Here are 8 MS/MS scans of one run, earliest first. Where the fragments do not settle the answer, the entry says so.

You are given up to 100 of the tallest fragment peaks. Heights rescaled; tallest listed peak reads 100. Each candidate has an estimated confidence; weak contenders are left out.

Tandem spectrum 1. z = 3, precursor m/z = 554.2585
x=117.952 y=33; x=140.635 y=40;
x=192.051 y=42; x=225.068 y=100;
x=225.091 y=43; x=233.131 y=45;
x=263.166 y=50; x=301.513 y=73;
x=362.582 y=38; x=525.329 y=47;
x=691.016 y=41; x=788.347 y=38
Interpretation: PYDENQHHDPRPR
How sure: less likely
Measured neutral mass: 1659.754 Da
Annotation: y4 = 525.329 | y4^2 = 263.166 | a2 = 233.131

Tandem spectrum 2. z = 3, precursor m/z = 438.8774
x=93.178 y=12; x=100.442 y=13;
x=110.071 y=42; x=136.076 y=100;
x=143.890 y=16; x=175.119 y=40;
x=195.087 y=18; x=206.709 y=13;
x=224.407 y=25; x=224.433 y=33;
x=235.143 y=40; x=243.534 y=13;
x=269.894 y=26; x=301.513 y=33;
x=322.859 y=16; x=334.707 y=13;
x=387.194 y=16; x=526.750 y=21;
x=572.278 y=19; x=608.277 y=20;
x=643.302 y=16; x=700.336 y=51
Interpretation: VYGTGHGAGQPDR
How sure: highly likely
Formula: C55H83N19O19; Calculated monoisotopic mass: 1313.6113 Da; Backbone bonds with an ion: 6 of 12; Measured neutral mass: 1313.610 Da
Annotation: y1 = 175.119 | y3 = 387.194 | y5 = 572.278 | y7 = 700.336 | y11^2 = 526.750 | y12^2 = 608.277 | a2 = 235.143 | internal-GH = 195.087 | H immonium = 110.071 | Y immonium = 136.076

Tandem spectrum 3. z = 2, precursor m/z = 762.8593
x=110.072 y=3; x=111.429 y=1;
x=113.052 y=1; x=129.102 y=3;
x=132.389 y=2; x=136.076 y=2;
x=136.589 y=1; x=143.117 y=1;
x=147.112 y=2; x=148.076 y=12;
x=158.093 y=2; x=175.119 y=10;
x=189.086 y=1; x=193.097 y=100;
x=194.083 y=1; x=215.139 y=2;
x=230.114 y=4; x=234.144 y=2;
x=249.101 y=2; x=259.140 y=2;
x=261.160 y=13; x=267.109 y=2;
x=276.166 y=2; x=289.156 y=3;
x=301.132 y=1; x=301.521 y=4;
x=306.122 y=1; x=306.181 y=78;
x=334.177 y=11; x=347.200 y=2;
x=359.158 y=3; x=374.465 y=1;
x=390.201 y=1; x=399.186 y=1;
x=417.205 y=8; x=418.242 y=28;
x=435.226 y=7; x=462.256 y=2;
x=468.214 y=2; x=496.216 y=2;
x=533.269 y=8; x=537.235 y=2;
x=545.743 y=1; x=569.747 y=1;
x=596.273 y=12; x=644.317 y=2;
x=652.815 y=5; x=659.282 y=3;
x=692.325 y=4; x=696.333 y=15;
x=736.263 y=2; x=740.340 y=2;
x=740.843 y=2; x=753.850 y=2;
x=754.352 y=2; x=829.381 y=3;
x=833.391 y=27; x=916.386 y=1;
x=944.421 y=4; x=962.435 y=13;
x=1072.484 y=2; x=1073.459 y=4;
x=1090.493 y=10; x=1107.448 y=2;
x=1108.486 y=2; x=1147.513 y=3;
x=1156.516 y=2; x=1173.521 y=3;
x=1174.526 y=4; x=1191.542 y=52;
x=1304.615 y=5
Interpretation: unidentified
Measured neutral mass: 1523.704 Da

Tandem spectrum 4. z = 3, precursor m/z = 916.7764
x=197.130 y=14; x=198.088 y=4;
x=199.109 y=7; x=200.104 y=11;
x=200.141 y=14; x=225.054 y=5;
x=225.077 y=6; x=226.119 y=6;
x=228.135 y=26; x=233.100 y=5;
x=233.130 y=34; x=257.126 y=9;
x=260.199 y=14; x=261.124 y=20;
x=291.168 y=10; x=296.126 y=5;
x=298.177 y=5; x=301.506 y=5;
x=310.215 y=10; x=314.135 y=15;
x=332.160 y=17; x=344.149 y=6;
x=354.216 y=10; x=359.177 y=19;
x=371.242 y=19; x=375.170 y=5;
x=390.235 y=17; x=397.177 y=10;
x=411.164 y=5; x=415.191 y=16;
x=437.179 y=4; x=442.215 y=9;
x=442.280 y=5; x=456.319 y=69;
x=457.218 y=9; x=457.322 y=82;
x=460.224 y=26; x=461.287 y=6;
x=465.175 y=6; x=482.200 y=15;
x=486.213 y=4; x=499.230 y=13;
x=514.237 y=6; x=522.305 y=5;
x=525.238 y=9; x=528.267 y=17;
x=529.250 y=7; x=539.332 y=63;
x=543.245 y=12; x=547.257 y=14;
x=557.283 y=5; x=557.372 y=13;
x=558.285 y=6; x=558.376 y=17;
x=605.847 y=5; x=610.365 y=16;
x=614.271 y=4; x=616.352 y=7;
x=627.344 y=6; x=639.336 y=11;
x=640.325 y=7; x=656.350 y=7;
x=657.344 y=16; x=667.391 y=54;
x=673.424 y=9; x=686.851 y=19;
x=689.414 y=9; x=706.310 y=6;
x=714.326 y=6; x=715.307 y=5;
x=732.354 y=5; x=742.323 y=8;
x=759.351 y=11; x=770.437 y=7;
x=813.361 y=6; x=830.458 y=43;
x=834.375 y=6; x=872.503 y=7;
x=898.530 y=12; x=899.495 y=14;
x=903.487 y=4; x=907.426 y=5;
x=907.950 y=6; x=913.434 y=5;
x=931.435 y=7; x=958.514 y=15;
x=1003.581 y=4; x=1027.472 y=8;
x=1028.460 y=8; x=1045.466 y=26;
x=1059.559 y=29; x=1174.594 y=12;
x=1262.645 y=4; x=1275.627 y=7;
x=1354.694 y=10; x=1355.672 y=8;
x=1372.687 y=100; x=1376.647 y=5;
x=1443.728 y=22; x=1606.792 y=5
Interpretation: unidentified
Measured neutral mass: 2747.307 Da

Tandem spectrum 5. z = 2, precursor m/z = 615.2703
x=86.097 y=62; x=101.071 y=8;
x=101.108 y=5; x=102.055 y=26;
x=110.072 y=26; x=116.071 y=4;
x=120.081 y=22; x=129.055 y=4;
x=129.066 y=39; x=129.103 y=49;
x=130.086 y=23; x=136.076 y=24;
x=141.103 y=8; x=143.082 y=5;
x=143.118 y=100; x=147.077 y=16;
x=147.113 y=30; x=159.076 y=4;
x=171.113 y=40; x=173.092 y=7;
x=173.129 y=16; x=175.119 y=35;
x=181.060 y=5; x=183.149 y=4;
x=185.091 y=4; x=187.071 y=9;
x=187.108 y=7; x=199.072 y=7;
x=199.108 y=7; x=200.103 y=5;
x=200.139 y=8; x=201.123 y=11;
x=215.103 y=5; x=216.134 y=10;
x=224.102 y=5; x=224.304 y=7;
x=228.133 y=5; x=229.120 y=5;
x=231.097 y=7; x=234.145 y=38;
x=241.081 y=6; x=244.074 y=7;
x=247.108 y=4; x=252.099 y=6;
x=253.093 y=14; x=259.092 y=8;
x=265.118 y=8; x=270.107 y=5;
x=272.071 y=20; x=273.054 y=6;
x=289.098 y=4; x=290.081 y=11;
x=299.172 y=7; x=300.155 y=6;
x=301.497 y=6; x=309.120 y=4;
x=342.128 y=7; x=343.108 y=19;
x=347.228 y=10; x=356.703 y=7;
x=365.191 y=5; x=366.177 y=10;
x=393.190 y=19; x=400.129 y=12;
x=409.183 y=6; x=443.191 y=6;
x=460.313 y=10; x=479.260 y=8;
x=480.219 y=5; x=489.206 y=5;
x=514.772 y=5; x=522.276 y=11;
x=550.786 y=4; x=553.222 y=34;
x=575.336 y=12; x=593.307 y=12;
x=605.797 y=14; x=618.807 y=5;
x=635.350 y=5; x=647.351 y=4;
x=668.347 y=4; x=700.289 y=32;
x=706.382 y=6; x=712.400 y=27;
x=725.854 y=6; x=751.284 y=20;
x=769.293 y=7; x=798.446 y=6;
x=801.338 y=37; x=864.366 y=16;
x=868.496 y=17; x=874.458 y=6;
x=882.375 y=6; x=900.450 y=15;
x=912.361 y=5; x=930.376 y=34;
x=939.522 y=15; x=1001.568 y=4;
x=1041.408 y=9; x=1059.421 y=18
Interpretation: unknown
Measured neutral mass: 1228.526 Da

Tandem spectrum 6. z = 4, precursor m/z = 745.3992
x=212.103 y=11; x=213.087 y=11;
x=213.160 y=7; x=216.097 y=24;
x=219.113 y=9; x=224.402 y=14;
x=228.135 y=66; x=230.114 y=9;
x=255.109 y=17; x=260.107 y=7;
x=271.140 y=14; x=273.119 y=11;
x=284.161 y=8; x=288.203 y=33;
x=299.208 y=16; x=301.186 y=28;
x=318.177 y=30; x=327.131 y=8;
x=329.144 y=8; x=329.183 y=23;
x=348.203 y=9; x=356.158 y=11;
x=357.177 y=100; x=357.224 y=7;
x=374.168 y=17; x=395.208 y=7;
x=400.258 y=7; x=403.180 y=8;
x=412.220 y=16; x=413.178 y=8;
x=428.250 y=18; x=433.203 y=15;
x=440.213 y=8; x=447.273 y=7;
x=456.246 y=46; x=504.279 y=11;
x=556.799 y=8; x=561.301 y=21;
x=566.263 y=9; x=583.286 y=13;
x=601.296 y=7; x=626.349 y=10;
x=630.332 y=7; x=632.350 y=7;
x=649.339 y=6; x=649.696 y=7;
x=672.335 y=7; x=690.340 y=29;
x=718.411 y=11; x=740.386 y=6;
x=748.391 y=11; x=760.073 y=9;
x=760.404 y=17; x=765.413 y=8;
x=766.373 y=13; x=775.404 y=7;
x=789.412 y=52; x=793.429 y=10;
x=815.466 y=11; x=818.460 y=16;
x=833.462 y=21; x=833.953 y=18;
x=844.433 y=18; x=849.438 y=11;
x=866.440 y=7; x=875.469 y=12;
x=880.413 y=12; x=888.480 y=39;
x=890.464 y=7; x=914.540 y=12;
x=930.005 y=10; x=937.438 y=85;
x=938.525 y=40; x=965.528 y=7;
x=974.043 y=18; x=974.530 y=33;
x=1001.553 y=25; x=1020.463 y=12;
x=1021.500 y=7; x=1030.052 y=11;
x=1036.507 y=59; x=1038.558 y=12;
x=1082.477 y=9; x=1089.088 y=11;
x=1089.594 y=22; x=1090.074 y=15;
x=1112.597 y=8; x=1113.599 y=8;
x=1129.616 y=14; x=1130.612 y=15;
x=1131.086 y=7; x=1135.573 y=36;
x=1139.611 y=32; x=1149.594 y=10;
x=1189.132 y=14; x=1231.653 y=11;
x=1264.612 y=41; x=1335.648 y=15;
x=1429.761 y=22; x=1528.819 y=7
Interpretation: no confident match
Measured neutral mass: 2977.568 Da

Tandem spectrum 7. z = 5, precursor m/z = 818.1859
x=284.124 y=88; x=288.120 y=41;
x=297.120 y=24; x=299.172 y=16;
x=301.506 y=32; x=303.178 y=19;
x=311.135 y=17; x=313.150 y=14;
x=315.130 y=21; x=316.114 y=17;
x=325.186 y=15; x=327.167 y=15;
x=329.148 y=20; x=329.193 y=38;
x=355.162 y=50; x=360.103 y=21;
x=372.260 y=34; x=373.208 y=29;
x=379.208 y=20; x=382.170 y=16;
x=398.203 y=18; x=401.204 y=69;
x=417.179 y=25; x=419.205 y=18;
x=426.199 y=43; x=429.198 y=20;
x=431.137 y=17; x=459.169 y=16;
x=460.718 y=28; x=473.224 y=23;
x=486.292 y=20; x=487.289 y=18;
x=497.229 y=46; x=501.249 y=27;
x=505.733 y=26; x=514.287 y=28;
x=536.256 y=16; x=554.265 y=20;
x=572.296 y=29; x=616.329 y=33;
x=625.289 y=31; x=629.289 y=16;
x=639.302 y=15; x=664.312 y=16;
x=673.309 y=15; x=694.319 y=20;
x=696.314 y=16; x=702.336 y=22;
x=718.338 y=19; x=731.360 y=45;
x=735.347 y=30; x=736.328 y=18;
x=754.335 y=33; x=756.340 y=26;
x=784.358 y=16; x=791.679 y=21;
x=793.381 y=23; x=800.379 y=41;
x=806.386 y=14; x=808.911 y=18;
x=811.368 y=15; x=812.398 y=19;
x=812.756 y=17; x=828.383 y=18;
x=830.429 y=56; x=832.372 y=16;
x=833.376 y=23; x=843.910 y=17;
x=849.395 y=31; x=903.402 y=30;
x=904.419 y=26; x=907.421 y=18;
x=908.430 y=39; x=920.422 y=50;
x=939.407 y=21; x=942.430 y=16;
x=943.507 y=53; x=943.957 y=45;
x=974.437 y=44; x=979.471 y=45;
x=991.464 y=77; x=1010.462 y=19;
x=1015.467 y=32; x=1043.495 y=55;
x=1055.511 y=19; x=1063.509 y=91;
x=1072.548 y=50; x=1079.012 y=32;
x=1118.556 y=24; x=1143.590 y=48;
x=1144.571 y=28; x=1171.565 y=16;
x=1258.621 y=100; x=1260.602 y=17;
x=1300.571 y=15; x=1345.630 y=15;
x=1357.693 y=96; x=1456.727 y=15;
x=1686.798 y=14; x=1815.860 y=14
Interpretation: unassigned
Measured neutral mass: 4085.893 Da

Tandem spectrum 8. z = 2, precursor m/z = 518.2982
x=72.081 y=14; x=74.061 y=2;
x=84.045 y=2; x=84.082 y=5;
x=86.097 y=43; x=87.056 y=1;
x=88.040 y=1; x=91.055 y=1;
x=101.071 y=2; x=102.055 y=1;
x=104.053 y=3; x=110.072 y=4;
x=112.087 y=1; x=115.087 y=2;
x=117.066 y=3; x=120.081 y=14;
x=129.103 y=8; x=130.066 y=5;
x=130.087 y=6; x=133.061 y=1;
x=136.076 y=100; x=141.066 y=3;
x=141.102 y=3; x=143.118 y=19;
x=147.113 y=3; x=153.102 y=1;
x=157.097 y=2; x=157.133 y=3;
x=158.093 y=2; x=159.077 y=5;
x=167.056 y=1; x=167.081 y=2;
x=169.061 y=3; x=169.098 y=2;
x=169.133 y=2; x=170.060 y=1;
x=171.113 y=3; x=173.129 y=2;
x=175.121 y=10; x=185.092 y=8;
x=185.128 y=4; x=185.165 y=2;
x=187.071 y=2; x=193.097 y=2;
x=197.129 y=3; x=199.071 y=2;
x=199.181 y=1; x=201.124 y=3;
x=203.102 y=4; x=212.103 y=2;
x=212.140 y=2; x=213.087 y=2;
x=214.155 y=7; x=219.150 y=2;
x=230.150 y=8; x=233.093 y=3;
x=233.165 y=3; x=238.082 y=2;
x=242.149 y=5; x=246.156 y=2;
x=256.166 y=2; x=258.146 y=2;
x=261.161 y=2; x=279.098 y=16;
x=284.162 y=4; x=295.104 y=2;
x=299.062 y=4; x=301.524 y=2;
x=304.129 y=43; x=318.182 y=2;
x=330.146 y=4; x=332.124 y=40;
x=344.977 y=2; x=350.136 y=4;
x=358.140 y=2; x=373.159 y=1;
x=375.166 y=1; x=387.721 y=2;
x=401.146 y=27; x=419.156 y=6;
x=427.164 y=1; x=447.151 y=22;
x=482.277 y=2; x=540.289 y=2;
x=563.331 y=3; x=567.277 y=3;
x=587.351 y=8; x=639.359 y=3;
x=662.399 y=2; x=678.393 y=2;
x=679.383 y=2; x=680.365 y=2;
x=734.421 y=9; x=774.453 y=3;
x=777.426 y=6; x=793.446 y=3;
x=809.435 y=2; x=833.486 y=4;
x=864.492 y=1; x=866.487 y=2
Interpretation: TTVFGLIER
How sure: about even
Measured neutral mass: 1034.582 Da
Annotation: y1 = 175.121 | y5 = 587.351 | y6 = 734.421 | y7 = 833.486 | b2 = 203.102 | y1-NH3 = 158.093 | b2-H2O = 185.092 | b3-H2O = 284.162 | a1 = 74.061 | internal-FGL = 318.182 | V immonium = 72.081 | E-H2O immonium = 84.045 | L/I immonium = 86.097 | E immonium = 102.055 | R-NH3 immonium = 112.087 | F immonium = 120.081

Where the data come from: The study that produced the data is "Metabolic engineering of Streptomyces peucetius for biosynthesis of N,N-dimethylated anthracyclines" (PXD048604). The sample was obtained from Streptomyces peucetius subsp. caesius. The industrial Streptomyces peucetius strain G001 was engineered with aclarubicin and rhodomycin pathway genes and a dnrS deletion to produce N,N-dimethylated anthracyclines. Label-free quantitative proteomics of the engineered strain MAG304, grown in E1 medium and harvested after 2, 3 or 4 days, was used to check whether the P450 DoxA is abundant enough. The digesting enzyme was trypsin. Fragment spectra were generated by HCD and measured on Q Exactive HF.